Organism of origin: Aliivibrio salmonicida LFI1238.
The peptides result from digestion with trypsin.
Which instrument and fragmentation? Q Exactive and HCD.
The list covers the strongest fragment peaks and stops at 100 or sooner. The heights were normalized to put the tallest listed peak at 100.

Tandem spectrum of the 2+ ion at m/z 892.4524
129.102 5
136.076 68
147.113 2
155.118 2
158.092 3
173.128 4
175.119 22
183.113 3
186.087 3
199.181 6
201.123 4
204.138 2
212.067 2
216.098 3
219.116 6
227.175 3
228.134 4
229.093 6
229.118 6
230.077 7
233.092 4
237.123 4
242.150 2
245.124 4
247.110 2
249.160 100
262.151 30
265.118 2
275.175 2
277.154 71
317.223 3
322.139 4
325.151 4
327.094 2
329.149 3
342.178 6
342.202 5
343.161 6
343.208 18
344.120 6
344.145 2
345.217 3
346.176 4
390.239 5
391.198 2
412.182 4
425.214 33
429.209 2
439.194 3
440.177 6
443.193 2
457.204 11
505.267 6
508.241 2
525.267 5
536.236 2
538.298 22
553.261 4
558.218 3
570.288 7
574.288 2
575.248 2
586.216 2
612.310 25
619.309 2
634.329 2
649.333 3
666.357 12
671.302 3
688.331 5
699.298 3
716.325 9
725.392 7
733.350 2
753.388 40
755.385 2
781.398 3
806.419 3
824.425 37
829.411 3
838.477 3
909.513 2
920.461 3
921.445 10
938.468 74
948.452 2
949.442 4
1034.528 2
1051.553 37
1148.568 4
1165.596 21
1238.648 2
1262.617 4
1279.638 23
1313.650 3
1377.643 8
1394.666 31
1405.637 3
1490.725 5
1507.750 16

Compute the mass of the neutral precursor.
Neutral mass: 1782.890 Da; formula: (m/z − 1.00728) × 2.

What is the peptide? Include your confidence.
YLLDNNLNASQLYSR, probability 99%

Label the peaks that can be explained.
249.160: a2, 938.468: y8, 277.154: b2, 136.076: Y immonium, 753.388: y6, 824.425: y7, 1051.553: y9, 425.214: y3, 1394.666: y12, 262.151: y2, 1279.638: y11, 175.119: y1, 538.298: y4, 1165.596: y10, 1507.750: y13, 666.357: y5, 457.204: internal LDNN, 921.445: y8-NH3, 716.325: b6-NH3, 1377.643: y12-NH3, 230.077: internal DN, 342.178: internal NNL, 505.267: b4, 343.161: internal LDN, 229.093: internal NN, 344.120: internal DNN, 229.118: internal LD, 199.181: internal LL-CO, 1490.725: y13-NH3, 390.239: b3, 342.202: internal LLD, 1148.568: y10-NH3, 228.134: internal NL, 201.123: internal LD-CO, 1262.617: y11-NH3, 245.124: y2-NH3, 920.461: y8-H2O, 829.411: b7-NH3, 227.175: internal LL, 806.419: y7-H2O, 649.333: y5-NH3, 186.087: internal NA, 158.092: y1-NH3, 216.098: internal SQ, 242.150: internal QL, 733.350: b6, 1034.528: y9-NH3, 619.309: b5

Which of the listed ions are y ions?
y1, y2, y3, y4, y5, y6, y7, y8, y9, y10, y11, y12 and y13.

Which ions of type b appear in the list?
b2, b3, b4, b5 and b6.

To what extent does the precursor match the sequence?
Theoretical m/z 892.4523; mass error +0.1 ppm.